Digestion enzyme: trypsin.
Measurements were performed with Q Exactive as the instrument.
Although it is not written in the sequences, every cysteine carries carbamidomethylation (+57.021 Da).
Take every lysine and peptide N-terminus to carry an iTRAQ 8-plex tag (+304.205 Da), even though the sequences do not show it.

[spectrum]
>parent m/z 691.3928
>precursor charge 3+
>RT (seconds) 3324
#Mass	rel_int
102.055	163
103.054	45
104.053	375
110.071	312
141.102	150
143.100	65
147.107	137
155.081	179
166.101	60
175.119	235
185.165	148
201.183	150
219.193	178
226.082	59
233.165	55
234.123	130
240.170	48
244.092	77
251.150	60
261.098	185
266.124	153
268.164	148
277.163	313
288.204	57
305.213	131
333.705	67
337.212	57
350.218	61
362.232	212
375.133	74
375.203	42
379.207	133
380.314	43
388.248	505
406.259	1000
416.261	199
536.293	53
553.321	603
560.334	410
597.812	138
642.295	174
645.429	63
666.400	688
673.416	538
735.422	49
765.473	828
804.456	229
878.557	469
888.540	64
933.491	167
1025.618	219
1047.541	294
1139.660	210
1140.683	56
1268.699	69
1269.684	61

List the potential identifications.
1. TPGLMENFLVIHQLR (99%)

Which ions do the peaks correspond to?
102.055 = imm(E), 104.053 = imm(M), 110.071 = imm(H), 155.081 = int(PG), 175.119 = y1, 226.082 = int(EN-H2O), 244.092 = int(EN), 251.150 = int(IH), 266.124 = int(HQ), 268.164 = int(PGL), 277.163 = y4(2+), 288.204 = y2, 305.213 = cleaved tag, 333.705 = y5(2+), 350.218 = int(VIH), 375.133 = int(MEN), 375.203 = int(NFL), 379.207 = int(IHQ), 406.259 = b1, 416.261 = y3, 536.293 = y4-NH3, 553.321 = y4, 560.334 = b3, 666.400 = y5, 673.416 = b4, 765.473 = y6, 804.456 = b5, 878.557 = y7, 933.491 = b6, 1025.618 = y8, 1047.541 = b7, 1139.660 = y9, 1268.699 = y10

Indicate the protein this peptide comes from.
Fast skeletal myosin 10C-type S1 (B0FYX6), residues 677 to 691.